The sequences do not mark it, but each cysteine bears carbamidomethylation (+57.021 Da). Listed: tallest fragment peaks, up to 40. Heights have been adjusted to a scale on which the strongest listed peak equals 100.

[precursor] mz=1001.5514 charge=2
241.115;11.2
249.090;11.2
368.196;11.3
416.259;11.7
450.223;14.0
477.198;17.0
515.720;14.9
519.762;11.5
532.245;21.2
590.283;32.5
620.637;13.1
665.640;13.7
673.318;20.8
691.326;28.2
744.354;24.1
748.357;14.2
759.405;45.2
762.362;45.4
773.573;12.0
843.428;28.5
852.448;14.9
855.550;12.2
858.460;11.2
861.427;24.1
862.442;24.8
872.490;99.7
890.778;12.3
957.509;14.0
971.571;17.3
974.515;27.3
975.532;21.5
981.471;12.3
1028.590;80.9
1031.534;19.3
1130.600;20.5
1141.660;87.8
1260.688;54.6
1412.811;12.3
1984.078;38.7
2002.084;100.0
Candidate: LTM(+15.99)DLTAVLGVLQSQQLR (99%)
Theoretical neutral mass: 2001.0929 Da
Precursor mass error: -2.3 ppm
Matched intensity: 66%
Cleavages seen: 10 of 17
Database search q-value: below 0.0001
Protein: MYB binding protein 1a (MYBBP1A, E1BKX3)
Taxon: Bos taurus
Residues whose order the peaks leave open: L1-D4, Q13-Q15, Q16-R18
Annotation:
416.259: y3
759.405: y6
872.490: y7
1028.590: y9
1141.660: y10
1412.811: y13
477.198: b4
590.283: b5
691.326: b6
762.362: b7
861.427: b8
974.515: b9
1031.534: b10
1130.600: b11
673.318: b6-H2O
744.354: b7-H2O
843.428: b8-H2O
2002.084: parent
249.090: int. TM(+15.99)

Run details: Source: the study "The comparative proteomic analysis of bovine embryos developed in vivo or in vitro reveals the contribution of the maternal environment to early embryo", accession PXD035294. Sample species: Bos taurus. Proteolysis: trypsin. Spectrometer: timsTOF.